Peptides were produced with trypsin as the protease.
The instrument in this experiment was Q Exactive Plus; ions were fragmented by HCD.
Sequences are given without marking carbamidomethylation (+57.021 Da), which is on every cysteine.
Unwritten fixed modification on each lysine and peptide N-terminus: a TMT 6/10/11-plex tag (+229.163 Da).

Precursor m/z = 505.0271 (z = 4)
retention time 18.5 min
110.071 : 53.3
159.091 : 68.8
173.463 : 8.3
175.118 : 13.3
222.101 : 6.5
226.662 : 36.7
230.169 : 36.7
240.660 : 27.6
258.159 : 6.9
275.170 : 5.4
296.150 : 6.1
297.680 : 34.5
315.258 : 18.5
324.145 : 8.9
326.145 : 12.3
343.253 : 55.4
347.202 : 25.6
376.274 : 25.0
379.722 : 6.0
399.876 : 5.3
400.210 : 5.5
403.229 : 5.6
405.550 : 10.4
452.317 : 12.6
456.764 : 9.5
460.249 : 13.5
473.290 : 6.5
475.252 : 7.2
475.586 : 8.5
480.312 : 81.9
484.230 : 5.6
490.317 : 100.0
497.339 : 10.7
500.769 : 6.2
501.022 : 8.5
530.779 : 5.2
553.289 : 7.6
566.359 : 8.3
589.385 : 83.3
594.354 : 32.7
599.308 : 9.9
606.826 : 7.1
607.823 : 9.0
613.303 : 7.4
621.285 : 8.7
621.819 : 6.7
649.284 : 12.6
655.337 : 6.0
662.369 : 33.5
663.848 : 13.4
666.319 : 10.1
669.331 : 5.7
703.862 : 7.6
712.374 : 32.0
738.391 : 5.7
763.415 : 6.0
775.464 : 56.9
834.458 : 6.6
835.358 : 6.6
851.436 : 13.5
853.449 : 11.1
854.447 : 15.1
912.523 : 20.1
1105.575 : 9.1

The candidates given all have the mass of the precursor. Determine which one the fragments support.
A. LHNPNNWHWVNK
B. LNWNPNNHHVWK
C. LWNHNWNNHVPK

Best fit: A
Matches among the b and y ions: 20 for A, 2 for B and 3 for C.

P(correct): 0.99
Annotated peaks: 110.071 H immonium; 159.091 W immonium; 230.169 whole tag; 240.660 b2++; 296.150 int WH-CO; 297.680 b3++; 315.258 a1; 324.145 int WH; 326.145 int NPN; 343.253 b1; 376.274 y1; 379.722 y4-NH3++; 403.229 b5++; 452.317 a2; 456.764 y5++; 460.249 b6++; 473.290 y2-NH3; 475.252 y9+++; 475.586 y9+++ isotope; 480.312 b2; 490.317 y2; 500.769 precursor-NH3++++; 501.022 precursor-NH3++++ isotope; 553.289 b7++; 566.359 a3; 589.385 y3; 594.354 b3; 606.826 y7++; 613.303 b8-NH3++; 621.819 b8++; 649.284 int PNNWH; 655.337 y8-NH3++; 663.848 y8++; 703.862 y9-NH3++; 712.374 y9++; 775.464 y4; 835.358 int PNNWHW; 912.523 y5; 1105.575 b7